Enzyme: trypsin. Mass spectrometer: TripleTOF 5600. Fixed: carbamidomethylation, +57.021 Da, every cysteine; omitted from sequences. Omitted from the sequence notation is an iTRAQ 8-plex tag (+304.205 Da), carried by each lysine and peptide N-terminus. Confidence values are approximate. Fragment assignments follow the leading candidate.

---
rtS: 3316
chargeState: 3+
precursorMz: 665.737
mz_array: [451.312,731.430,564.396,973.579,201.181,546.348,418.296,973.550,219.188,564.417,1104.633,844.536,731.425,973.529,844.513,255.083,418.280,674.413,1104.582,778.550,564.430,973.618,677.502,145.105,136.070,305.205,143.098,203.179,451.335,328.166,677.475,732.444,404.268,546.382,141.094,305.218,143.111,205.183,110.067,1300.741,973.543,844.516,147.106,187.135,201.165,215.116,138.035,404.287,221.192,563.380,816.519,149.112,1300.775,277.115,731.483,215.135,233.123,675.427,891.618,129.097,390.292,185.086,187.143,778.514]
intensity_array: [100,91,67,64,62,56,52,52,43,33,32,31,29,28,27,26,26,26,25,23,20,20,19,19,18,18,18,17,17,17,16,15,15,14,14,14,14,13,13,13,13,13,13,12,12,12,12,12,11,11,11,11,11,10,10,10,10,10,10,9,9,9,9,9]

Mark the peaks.
451.312 y_1, 564.396 y_2, 677.475 y_3, 778.514 y_4, 891.618 y_5, 418.296 b_1, 546.348 b_2, 674.413 b_3, 731.430 b_4, 844.516 b_5, 973.550 b_6, 1104.582 b_7, 546.382 y_2-H2O, 1300.741 b_9-H2O, 390.292 a_1, 816.519 a_5

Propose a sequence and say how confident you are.
1. LQQGIEMLTILK [0.99]

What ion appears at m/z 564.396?
It is y_2 at m/z 564.396: the last 2 residues (LK), charge 1+.

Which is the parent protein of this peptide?
YTH domain-containing family protein (Ahy_A04g021665, A0A445DL82), residues 592 to 603 (shared; other genes: 1).

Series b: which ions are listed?
b1, b2, b3, b4, b5, b6 and b7.